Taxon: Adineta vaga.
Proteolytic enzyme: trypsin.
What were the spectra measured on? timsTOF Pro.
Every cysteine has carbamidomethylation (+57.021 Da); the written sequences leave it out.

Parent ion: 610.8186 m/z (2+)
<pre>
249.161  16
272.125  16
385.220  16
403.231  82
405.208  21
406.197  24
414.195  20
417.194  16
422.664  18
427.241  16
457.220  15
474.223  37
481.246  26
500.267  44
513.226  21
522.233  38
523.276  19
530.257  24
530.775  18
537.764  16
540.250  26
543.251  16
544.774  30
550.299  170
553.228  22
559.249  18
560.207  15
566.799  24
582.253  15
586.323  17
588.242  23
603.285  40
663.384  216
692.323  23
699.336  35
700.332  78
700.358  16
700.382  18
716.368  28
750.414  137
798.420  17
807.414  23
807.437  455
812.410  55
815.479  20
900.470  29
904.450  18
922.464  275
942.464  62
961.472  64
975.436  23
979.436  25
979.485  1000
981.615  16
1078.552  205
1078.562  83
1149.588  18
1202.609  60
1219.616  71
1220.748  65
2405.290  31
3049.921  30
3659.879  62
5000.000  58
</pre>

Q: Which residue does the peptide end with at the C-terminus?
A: Arginine, written R.

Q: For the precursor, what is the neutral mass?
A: 1219.623 Da = 2 × (m/z − 1.00728).

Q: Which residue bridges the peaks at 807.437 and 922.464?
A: The interval measures 115.027 and matches aspartate (D), residue mass 115.027.

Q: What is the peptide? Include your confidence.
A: AAVGDGSLFVER
Probability: 99%

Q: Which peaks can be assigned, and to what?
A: 272.125 = internal-VGD | 385.220 = y3-H2O | 403.231 = y3 | 414.195 = b5 | 481.246 = y9-H2O++ | 530.775 = y10-H2O++ | 550.299 = y4 | 663.384 = y5 | 750.414 = y6 | 807.437 = y7 | 904.450 = y8-H2O | 922.464 = y8 | 961.472 = y9-H2O | 979.485 = y9 | 1078.552 = y10 | 1149.588 = y11

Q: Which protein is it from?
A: Pyruvate carboxylase (IZO911_LOCUS15685, A0A818IGH0, Adineta steineri), residues 234 to 245; number of other genes with the same peptide: 4.